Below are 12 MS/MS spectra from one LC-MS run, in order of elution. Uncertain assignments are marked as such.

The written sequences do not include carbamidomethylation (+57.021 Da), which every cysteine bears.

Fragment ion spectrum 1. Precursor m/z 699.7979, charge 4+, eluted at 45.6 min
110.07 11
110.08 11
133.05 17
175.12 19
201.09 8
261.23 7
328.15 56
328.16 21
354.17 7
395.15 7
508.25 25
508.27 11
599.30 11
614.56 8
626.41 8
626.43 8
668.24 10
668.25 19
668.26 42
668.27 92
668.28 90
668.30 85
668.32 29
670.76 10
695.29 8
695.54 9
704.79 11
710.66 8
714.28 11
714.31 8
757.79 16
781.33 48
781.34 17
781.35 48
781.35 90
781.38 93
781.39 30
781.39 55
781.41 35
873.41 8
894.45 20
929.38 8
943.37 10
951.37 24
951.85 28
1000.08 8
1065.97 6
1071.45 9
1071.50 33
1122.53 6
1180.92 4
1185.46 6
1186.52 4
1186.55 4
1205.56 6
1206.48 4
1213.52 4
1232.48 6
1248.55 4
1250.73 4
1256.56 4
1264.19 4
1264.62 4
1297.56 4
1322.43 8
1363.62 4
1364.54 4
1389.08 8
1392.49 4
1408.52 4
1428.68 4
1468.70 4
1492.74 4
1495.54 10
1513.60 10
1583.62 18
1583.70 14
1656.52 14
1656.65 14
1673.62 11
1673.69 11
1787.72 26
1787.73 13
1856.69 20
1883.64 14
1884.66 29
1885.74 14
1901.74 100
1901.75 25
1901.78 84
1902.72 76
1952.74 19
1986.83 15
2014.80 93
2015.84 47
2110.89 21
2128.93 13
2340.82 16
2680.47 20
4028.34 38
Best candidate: HQ[+0.9840]EEEEQGRESSSCNNLLCAFDR, 0.15; or HQEEEEQGRESSSCNNLLCAFDR at M+1, 0.10; or HQEEEEQ[+0.9840]GRESSSCNNLLCAFDR, 0.10
Fragment matches, assuming the first:
  781.38 y(6)
  668.28 y(5)
  1902.72 b(16)
  2015.84 b(17)
  951.85 b(16)++
  508.25 y(4)
  2110.89 b(18)-H2O
  894.45 y(7)
  757.79 b(13)++
  1656.65 b(14)-H2O
  714.28 b(12)++
  110.07 Imm-H
  695.54 prec-NH3++++
  695.29 prec-H2O++++
  1122.53 y(9)

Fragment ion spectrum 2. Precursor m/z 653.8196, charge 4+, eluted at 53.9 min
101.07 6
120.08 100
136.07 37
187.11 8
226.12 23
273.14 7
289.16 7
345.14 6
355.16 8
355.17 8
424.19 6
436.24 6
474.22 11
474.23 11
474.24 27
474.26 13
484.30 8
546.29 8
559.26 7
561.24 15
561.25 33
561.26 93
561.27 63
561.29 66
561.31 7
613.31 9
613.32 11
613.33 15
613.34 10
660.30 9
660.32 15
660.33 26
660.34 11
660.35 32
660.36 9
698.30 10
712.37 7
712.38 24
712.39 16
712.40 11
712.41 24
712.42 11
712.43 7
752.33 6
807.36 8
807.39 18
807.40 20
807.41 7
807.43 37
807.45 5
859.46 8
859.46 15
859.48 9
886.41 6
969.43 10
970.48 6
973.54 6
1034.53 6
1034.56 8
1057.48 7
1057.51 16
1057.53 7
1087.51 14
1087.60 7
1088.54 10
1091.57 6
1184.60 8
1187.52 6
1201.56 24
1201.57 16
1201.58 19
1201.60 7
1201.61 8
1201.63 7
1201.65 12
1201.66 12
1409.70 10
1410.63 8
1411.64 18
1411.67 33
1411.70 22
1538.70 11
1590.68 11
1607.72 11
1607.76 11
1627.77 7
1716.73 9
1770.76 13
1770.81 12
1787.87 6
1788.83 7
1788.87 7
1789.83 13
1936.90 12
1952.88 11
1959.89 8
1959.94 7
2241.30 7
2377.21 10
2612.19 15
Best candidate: RLVDEVFNNNPQESYFVSGQNR, 0.99
Modifications: none; Error: +3.0 ppm; Intensity explained: 26%
Fragment matches:
  120.08 Imm-F
  561.27 y(5)
  136.07 Imm-Y
  1411.67 y(12)
  474.24 y(4)
  1057.51 y(9)
  859.46 b(7)
  613.33 b(5)
  1789.83 b(15)-NH3 13C
  712.40 b(6)
  660.34 y(6)
  807.41 y(7)
  1201.60 b(10)
  289.16 y(2)
  1788.83 b(15)-NH3
  970.48 y(8)
  752.33 internal PQESYF

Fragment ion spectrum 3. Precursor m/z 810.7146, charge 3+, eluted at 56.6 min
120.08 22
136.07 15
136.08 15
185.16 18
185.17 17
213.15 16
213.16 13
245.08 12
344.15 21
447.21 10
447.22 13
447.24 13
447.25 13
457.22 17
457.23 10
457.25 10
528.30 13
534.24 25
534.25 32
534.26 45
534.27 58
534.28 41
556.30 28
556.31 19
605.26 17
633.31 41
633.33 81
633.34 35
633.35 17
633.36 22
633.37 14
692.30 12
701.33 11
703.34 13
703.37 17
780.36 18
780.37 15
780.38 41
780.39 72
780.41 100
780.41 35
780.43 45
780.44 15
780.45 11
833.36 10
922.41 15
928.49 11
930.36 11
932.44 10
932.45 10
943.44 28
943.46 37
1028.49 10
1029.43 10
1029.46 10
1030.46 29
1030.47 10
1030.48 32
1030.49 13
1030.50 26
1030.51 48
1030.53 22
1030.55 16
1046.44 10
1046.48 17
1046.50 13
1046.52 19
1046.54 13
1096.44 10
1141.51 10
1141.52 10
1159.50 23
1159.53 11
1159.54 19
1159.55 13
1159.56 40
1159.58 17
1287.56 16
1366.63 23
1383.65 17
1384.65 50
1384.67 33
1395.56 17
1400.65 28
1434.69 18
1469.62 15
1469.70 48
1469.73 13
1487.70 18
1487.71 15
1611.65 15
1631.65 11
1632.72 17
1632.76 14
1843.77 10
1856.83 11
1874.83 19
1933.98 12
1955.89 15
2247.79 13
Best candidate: LVDEVFN[+0.9840]NNPQESYFVSGQSR, 0.55; or LVDEVFNN[+0.9840]NPQESYFVSGQSR, 0.40
Fragment matches, assuming the first:
  780.41 y(7)
  633.33 y(6)
  534.27 y(5)
  1384.65 y(12)
  943.46 y(8)
  1400.65 b(12)
  556.30 b(5)
  1366.63 y(12)-H2O
  120.08 Imm-F
  344.15 internal VDE
  1874.83 y(16)
  1159.54 y(10)
  185.16 a(2)
  605.26 internal PQESY
  1632.72 b(14)-H2O
  1046.48 b(9)
  703.37 b(6)
  1955.89 y(17)-H2O
  136.08 Imm-Y
  528.30 a(5)
  447.24 y(4)
  1030.49 y(9)
  213.16 b(2)
  1856.83 y(16)-H2O
  932.44 b(8)
  457.23 b(4)
  1141.52 y(10)-H2O
  1029.46 b(9)-NH3
  1030.47 b(9)-NH3 13C

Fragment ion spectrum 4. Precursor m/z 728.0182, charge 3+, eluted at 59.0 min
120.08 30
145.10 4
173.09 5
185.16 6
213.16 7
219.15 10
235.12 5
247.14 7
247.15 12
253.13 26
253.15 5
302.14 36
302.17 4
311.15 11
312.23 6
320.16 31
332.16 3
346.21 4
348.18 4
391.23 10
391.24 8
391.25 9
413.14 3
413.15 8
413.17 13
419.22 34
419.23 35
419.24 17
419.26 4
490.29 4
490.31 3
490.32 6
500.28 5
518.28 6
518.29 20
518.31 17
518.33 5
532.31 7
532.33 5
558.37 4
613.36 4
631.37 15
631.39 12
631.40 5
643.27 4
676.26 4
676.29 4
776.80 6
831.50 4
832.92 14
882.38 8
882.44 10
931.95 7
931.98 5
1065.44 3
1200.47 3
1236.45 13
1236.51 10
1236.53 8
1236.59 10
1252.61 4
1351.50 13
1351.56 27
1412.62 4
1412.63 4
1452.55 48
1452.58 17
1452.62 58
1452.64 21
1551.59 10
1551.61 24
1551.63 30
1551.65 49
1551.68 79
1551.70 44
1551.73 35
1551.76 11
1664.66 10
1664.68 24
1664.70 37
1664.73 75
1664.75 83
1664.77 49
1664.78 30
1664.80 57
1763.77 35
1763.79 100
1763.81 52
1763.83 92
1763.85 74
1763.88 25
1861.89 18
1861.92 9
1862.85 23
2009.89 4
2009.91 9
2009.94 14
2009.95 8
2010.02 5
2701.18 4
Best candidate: ATFVVLVTDGNGHVEMVCPH, 0.99
Modifications: only the fixed ones; Error: -0.9 ppm; Intensity explained: 33%
Fragment matches:
  1763.83 y(16)
  1664.75 y(15)
  1551.68 y(14)
  1452.62 y(13)
  302.14 b(3)-H2O
  419.23 b(4)
  320.16 b(3)
  120.08 Imm-F
  1351.56 y(12)
  253.13 y(2)
  1862.85 y(17)
  518.29 b(5)
  2009.94 b(19)-NH3
  631.39 b(6)
  1236.53 y(11)
  2009.95 y(18)
  413.15 y(3)
  391.24 a(4)
  931.95 y(17)++
  500.28 b(5)-H2O
  173.09 b(2)
  831.50 b(8)
  346.21 internal FVV
  613.36 b(6)-H2O
  676.29 y(12)++
  643.27 y(5)
  490.31 a(5)

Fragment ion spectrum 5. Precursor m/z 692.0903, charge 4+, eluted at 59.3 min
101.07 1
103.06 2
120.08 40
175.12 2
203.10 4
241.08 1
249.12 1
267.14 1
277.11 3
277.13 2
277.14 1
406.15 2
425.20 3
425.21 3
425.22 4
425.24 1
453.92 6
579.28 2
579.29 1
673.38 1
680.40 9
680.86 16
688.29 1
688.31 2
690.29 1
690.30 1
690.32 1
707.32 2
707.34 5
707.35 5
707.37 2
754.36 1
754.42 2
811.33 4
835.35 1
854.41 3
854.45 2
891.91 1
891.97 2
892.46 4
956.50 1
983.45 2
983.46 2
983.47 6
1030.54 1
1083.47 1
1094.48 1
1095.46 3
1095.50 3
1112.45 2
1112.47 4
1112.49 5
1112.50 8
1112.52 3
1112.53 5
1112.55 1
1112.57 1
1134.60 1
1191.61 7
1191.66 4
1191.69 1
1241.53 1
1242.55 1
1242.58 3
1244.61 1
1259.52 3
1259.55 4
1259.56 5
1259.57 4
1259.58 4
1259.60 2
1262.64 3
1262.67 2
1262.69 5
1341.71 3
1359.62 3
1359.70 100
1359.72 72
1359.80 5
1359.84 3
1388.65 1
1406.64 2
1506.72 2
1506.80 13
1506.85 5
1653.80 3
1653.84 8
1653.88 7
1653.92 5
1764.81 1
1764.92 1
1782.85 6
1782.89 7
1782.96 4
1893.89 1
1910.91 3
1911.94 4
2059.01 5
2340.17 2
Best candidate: PVNNPGQFEEFFPAGSQRPQSYLR, 0.90
Modifications: none; Error: -1.3 ppm; Intensity explained: 41%
Fragment matches:
  1359.72 y(12)
  120.08 Imm-F
  1506.80 y(13)
  1653.84 y(14)
  1112.50 b(10)
  1782.89 y(15)
  1191.61 y(10)
  2059.01 y(17)
  707.35 b(7)
  892.46 y(15)++ 13C
  1259.57 b(11)
  1911.94 y(16)
  1341.71 y(12)-H2O
  854.41 b(8)
  1095.46 b(10)-NH3
  425.21 b(4)
  891.97 y(15)++
  983.46 b(9)
  1406.64 b(12)
  1262.67 y(11)
  1030.54 y(8)-NH3
  1094.48 b(10)-H2O
  101.07 Imm-Q
  690.32 b(7)-NH3
  579.29 b(6)
  1134.60 y(9)
  688.29 internal PGQFEE
  1388.65 b(12)-H2O
  1242.55 b(11)-NH3

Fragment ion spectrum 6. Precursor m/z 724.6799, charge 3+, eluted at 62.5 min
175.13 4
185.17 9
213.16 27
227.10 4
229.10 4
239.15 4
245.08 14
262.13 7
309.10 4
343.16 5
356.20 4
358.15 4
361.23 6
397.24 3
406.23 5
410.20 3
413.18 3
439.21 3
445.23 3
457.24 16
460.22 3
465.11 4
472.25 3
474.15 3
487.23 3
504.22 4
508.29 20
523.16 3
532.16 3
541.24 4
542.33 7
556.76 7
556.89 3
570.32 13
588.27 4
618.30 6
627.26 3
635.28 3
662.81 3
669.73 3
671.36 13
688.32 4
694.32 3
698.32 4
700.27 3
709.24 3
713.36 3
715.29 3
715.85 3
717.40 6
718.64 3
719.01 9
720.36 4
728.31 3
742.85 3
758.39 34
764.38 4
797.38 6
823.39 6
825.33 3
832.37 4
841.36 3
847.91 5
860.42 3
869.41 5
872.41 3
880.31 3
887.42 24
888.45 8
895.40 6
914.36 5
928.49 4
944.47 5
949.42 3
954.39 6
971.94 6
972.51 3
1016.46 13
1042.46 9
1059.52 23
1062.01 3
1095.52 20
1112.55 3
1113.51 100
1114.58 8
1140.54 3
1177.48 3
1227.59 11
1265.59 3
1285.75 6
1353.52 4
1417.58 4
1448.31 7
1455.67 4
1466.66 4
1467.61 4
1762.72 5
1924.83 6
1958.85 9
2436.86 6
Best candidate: LVDEIFNNNPQ[+0.9840]ESYFVSR, 0.98
Modifications: deamidation on Q11; Error: +0.3 ppm; Intensity explained: 49%
Fragment matches:
  1113.51 y(9)
  758.39 y(6)
  213.16 b(2)
  887.42 y(7)
  1059.52 b(9)
  508.29 y(4)
  1095.52 y(9)-H2O
  457.24 b(4)
  245.08 internal DE
  1016.46 y(8)
  570.32 b(5)
  671.36 y(5)
  719.01 prec-NH3+++
  971.94 y(16)-NH3++
  869.41 y(7)-H2O
  227.10 internal PQ[+0.9840]
  1455.67 y(12)
  439.21 b(4)-H2O

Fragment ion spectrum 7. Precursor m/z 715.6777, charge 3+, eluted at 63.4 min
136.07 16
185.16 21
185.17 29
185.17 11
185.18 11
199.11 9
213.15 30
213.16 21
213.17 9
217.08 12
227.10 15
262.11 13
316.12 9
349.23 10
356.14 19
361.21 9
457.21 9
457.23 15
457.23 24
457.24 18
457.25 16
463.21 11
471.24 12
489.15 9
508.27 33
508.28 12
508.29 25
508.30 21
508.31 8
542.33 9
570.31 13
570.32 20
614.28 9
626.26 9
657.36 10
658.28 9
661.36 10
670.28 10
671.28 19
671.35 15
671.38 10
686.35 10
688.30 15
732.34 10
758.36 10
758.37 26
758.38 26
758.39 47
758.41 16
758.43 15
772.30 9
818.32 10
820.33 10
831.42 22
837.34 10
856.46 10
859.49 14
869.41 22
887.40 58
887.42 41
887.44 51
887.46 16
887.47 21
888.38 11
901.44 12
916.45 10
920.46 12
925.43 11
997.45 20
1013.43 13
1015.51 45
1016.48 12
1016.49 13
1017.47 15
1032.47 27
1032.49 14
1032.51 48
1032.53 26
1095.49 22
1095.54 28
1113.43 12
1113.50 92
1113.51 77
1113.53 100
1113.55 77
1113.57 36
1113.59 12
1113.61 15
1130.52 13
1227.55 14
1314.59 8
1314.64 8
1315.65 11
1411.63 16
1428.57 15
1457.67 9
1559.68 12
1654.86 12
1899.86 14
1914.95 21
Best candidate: LVDEIFNSNPQ[+0.9840]ESYFVSR, 0.98
Modifications: deamidation on Q11; Error: +2.4 ppm; Intensity explained: 26%; Species: Gossypium hirsutum
Fragment matches:
  1113.51 y(9)
  1032.51 b(9)
  758.39 y(6)
  887.42 y(7)
  185.17 a(2)
  508.29 y(4)
  457.23 b(4)
  831.42 b(7)
  1095.49 y(9)-H2O
  869.41 y(7)-H2O
  213.16 b(2)
  1411.63 y(12)-NH3
  136.07 Imm-Y
  671.35 y(5)
  1227.55 y(10)
  570.31 b(5)
  901.44 b(8)-NH3
  1016.48 y(8)
  1457.67 b(13)-NH3
  614.28 y(10)++
  316.12 internal NSN
  1314.59 y(11)

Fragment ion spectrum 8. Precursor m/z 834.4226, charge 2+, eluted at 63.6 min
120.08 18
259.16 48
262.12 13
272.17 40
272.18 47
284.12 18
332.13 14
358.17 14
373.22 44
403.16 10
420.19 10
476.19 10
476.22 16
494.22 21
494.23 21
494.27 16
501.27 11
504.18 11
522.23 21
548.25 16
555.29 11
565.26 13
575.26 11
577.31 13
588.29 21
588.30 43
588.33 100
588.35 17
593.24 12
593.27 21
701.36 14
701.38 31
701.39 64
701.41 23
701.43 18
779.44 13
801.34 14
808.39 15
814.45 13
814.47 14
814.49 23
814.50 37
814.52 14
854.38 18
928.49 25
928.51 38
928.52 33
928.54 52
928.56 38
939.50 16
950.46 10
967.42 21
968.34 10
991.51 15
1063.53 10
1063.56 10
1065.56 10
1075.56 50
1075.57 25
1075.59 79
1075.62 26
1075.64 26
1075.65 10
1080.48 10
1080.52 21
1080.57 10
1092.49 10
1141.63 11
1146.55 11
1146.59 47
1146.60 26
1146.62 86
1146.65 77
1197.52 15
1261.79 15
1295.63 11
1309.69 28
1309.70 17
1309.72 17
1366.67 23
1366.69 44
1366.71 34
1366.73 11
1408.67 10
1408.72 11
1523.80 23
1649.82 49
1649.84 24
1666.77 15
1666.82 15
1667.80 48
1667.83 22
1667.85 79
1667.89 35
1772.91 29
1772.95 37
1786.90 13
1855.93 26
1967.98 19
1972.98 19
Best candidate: [+28.0313]-GSEGYAFNLLSQTPR, 0.90
Modifications: dimethylation on the N-terminus; Error: -0.5 ppm; Intensity explained: 26%
Fragment matches:
  1146.62 y(10)
  1075.59 y(9)
  701.39 y(6)
  373.22 y(3)
  588.30 y(5)
  272.17 y(2)
  1366.71 y(12)
  928.52 y(8)
  1309.69 y(11)
  1667.83 prec
  522.23 b(5)
  494.23 a(5)
  593.27 b(6)
  1080.52 b(10)
  854.38 b(8)
  120.08 Imm-F
  284.12 b(3)-H2O
  814.47 y(7)
  565.26 a(6)
  1295.63 b(12)
  1063.53 b(10)-NH3

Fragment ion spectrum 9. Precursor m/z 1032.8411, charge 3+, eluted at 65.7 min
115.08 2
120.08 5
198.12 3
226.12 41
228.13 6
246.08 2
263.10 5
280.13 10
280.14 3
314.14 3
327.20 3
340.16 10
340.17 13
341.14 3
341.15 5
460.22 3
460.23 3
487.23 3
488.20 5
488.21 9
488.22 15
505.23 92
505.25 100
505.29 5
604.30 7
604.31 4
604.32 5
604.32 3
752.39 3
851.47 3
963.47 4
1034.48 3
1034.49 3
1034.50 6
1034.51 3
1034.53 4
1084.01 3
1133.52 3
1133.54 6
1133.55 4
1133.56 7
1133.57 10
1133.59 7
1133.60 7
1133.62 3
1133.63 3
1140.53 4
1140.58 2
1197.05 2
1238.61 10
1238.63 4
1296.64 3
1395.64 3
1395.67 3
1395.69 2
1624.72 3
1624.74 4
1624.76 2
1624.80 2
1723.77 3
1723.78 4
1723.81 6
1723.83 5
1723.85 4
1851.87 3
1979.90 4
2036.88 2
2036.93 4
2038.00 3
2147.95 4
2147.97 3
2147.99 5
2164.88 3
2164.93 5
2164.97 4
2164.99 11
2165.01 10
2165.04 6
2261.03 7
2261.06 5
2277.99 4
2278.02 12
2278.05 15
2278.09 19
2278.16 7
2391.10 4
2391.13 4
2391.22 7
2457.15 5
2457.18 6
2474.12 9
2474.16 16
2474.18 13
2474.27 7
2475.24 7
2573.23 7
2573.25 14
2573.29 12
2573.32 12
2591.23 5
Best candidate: VQVVNHNGDAVFDDNVEQGQLLTVPQNF, 0.90
Modifications: none; Error: +2.1 ppm; Intensity explained: 24%
Fragment matches:
  505.25 y(4)
  1133.57 b(11)
  1238.61 b(23)-NH3++
  280.13 y(2)
  1723.81 b(16)
  1034.50 b(10)
  228.13 b(2)
  120.08 Imm-F
  2261.06 b(21)-H2O
  263.10 y(2)-NH3
  604.31 y(5)
  963.47 b(9)
  1624.74 b(15)
  1296.64 b(24)++
  2147.97 b(20)-H2O
  327.20 b(3)
  1395.67 b(13)
  487.23 y(4)-H2O

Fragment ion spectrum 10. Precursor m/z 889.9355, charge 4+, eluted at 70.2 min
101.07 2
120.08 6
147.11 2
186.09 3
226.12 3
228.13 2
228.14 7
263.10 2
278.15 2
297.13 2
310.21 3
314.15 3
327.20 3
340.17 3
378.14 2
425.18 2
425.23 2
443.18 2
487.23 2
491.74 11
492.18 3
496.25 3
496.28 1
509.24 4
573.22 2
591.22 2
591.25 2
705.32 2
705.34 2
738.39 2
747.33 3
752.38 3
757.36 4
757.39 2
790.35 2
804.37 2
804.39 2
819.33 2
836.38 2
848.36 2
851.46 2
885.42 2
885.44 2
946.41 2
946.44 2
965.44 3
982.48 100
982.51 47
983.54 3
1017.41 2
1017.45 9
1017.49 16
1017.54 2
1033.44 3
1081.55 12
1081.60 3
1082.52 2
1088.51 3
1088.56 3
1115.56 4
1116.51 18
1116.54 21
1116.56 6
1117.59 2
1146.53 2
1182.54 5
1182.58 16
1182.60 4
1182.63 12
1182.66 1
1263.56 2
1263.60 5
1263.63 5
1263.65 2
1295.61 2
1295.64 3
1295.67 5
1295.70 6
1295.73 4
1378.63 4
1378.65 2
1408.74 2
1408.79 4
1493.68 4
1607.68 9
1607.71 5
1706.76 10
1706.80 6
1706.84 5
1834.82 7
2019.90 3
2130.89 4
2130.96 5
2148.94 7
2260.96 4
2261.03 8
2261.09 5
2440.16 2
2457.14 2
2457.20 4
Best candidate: VQVVN[-17.0265]HNGDAVFDDNVEQGQLLTVPQNFAFMK, 0.35; or VQVVNHN[-17.0265]GDAVFDDNVEQGQLLTVPQNFAFMK, 0.35
Fragment matches, assuming the first:
  982.48 y(8)
  1116.54 b(11)
  1017.49 b(10)
  1081.55 y(9)
  491.74 y(8)++
  1706.76 b(16)
  2148.94 b(20)
  120.08 Imm-F
  1263.60 b(12)
  1295.67 y(11)
  2130.96 b(20)-H2O
  1607.71 b(15)
  509.24 b(10)++
  1378.63 b(13)
  1493.68 b(14)
  1182.60 y(10)
  757.36 y(6)
  1408.79 y(12)
  327.20 b(3)
  965.44 y(8)-NH3
  496.25 y(4)
  747.33 b(14)++
  705.34 internal PQNFAF
  278.15 y(2)
  885.42 y(7)
  425.23 y(3)
  946.44 b(9)
  147.11 y(1)
  885.44 prec-H2O++++
  804.37 b(15)++
  263.10 internal FD

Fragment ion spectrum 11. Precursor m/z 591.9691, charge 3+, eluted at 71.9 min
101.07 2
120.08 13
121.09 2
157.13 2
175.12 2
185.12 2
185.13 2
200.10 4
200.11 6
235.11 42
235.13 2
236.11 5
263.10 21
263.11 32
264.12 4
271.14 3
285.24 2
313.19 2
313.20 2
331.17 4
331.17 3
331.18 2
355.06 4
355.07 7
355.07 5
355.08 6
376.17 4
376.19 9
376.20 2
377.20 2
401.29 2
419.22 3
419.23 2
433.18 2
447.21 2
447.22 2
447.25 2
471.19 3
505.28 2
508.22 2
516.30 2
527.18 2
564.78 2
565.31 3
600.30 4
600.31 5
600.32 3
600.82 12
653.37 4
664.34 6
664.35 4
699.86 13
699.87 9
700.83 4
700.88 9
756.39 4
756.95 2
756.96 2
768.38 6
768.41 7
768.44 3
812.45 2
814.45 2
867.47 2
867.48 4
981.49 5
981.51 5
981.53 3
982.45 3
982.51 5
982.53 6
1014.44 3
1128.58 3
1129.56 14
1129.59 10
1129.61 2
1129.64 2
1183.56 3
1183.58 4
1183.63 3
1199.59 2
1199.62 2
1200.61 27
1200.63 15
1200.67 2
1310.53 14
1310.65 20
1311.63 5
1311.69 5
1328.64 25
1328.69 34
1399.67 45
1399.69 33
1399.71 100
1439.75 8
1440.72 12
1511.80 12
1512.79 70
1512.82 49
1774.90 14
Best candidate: N[+0.9840]FLAQAFNVDHDIIR, 0.90
Modifications: deamidation on N1; Error: +0.5 ppm; Intensity explained: 15%
Fragment matches:
  263.10 b(2)
  1310.65 y(11)-NH3
  120.08 Imm-F
  699.86 y(12)++
  1511.80 y(13)
  376.19 b(3)
  768.41 y(6)
  664.34 y(11)++
  600.31 y(10)++
  981.51 y(8)
  653.37 y(5)
  1128.58 y(9)
  447.22 b(4)
  1199.62 y(10)
  867.47 y(7)
  401.29 y(3)
  516.30 y(4)
  175.12 y(1)

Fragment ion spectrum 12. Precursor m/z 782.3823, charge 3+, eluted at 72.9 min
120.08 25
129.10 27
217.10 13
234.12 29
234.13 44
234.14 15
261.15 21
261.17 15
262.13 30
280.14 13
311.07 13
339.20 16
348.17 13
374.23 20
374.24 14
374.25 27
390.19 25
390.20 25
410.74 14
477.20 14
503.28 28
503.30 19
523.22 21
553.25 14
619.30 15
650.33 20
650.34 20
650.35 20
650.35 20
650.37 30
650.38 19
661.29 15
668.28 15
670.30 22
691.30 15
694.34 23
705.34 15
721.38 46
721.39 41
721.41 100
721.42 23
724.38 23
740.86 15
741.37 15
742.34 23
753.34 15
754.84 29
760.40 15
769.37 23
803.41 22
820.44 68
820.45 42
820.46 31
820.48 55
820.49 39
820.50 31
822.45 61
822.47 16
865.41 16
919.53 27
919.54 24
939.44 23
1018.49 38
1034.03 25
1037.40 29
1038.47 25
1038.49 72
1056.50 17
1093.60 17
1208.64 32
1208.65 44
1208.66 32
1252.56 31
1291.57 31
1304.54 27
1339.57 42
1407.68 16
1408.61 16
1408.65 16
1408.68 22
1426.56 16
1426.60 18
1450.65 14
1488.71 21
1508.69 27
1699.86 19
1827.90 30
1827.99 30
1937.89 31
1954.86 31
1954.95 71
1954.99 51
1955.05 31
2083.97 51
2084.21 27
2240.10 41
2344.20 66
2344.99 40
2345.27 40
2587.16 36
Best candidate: NFQQQLQEVDSSVVAFEINK with a sodium ion in place of a proton (+21.982 Da) (unlocalised), 0.90
Fragment matches:
  234.13 a(2)
  1339.57 b(11)
  721.39 y(6)
  1252.56 b(10)
  820.46 y(7)
  1954.86 b(17)-NH3
  1827.90 y(16)
  503.28 y(4)
  919.53 y(8)
  129.10 y(1)-H2O
  1508.69 b(13)-NH3
  1038.47 b(8)
  390.20 internal FEI
  120.08 Imm-F
  742.34 b(6)-NH3
  261.15 y(2)
  650.35 y(5)
  1699.86 y(15)
  1426.60 b(12)
  1093.60 y(10)
  1408.61 b(12)-H2O
  741.37 b(6)-H2O
  410.74 y(7)++
  374.24 y(3)

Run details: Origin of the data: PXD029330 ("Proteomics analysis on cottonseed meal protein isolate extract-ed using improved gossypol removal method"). This sample is of Gossypium hirsutum origin. Alkaline protein extraction and acid precipitation, then 0.34 M phosphoric acid in 95% ethanol gossypol removal. Filter-based trypsin digestion. Nano-LC C18, 75 min gradient, TripleTOF 6600 data-dependent acquisition, top 30 precursors. Sample details: material: cottonseed meal protein isolate; treatment: gossypol removal (phosphoric acid in ethanol). Digestion protease: trypsin. Analysis was carried out on TripleTOF 6600.